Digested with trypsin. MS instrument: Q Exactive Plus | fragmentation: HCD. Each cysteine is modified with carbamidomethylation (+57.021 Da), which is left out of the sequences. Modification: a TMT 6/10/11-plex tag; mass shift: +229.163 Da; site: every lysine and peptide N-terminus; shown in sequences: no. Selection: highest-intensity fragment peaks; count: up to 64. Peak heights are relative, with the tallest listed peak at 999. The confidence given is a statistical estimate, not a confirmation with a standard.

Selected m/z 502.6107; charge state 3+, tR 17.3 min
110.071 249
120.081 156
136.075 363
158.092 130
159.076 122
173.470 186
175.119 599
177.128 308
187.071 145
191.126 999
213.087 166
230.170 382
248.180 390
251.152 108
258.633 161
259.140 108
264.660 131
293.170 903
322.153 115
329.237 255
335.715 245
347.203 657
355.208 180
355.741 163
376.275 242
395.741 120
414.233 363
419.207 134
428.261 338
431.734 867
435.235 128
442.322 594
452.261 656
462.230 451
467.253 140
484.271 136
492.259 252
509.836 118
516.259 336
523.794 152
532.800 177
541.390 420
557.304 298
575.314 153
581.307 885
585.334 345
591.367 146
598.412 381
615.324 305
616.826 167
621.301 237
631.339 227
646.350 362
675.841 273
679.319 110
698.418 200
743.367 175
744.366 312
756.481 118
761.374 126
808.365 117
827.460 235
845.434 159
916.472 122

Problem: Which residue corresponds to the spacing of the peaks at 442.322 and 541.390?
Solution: The gap amounts to 99.068; the matching residue is valine (V) at residue mass 99.068.

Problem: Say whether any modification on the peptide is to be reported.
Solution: Yes. Modification(s): oxidation on M11.

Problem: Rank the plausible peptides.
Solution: VIVGTGEEGIM[Oxidation]R - secure

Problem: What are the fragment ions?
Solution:
ion	m/z
y(1)	175.119
y(2)	322.153
y(3)	435.235
y(4)	492.259
y(5)	621.301
b(1)	329.237
b(2)	442.322
b(3)	541.390
b(4)	598.412
b(6)	756.481
y(1)-NH3	158.092
y(4)-CH4SO	428.261
y(5)-CH4SO	557.304
y(7)-CH4SO	743.367
tag ion	230.170

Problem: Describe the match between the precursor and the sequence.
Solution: The m/z should be 502.6113 in theory, so the error is -1.3 ppm.

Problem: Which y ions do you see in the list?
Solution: y1, y2, y3, y4 and y5.

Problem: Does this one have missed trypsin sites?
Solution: The peptide contains none.